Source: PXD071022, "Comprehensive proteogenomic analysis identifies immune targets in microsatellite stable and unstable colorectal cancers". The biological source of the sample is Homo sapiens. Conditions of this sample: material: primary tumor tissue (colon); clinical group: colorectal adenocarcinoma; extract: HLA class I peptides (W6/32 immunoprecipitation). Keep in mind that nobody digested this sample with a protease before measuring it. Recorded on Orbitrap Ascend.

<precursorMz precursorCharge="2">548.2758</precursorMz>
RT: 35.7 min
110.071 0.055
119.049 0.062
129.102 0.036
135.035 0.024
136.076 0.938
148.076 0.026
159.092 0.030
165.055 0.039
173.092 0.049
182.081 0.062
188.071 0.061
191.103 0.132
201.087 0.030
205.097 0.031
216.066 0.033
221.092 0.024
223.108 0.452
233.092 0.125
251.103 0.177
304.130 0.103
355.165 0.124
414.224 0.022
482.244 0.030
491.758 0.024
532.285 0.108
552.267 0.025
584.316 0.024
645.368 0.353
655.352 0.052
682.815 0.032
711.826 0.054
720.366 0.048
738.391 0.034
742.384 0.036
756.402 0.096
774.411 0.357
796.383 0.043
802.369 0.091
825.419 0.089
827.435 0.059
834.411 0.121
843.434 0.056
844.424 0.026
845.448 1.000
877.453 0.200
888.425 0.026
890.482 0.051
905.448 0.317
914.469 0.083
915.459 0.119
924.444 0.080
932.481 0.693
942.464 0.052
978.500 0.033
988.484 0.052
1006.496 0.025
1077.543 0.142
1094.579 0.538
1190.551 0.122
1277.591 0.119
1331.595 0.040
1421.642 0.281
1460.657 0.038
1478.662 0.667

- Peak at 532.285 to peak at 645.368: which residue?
  Gap 113.083: leucine or isoleucine (L/I), residue mass 113.084.

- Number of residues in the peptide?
  Number of residues: 10.

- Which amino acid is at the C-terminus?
  Alanine, A.

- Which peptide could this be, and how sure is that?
    YSAELRNATA - 99%

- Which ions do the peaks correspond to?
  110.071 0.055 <unassigned>
119.049 0.062 <unassigned>
129.102 0.036 <unassigned>
135.035 0.024 <unassigned>
136.076 0.938 <Imm-Y>
148.076 0.026 <unassigned>
159.092 0.030 <unassigned>
165.055 0.039 <unassigned>
173.092 0.049 <y2-H2O>
182.081 0.062 <unassigned>
188.071 0.061 <unassigned>
191.103 0.132 <y2>
201.087 0.030 <internal AE>
205.097 0.031 <unassigned>
216.066 0.033 <unassigned>
221.092 0.024 <unassigned>
223.108 0.452 <a2>
233.092 0.125 <b2-H2O>
251.103 0.177 <b2>
304.130 0.103 <b3-H2O>
355.165 0.124 <unassigned>
414.224 0.022 <y8-H2O²⁺>
482.244 0.030 <unassigned>
491.758 0.024 <unassigned>
532.285 0.108 <y5>
552.267 0.025 <unassigned>
584.316 0.024 <unassigned>
645.368 0.353 <y6>
655.352 0.052 <unassigned>
682.815 0.032 <unassigned>
711.826 0.054 <unassigned>
720.366 0.048 <b6>
738.391 0.034 <unassigned>
742.384 0.036 <unassigned>
756.402 0.096 <y7-H2O>
774.411 0.357 <y7>
796.383 0.043 <unassigned>
802.369 0.091 <unassigned>
825.419 0.089 <unassigned>
827.435 0.059 <y8-H2O>
834.411 0.121 <b7>
843.434 0.056 <unassigned>
844.424 0.026 <unassigned>
845.448 1.000 <y8>
877.453 0.200 <a8>
888.425 0.026 <b8-NH3>
890.482 0.051 <unassigned>
905.448 0.317 <b8>
914.469 0.083 <y9-H2O>
915.459 0.119 <y9-NH3>
924.444 0.080 <unassigned>
932.481 0.693 <y9>
942.464 0.052 <unassigned>
978.500 0.033 <a9>
988.484 0.052 <b9-H2O>
1006.496 0.025 <b9>
1077.543 0.142 <unassigned>
1094.579 0.538 <unassigned>
1190.551 0.122 <unassigned>
1277.591 0.119 <unassigned>
1331.595 0.040 <unassigned>
1421.642 0.281 <unassigned>
1460.657 0.038 <unassigned>
1478.662 0.667 <unassigned>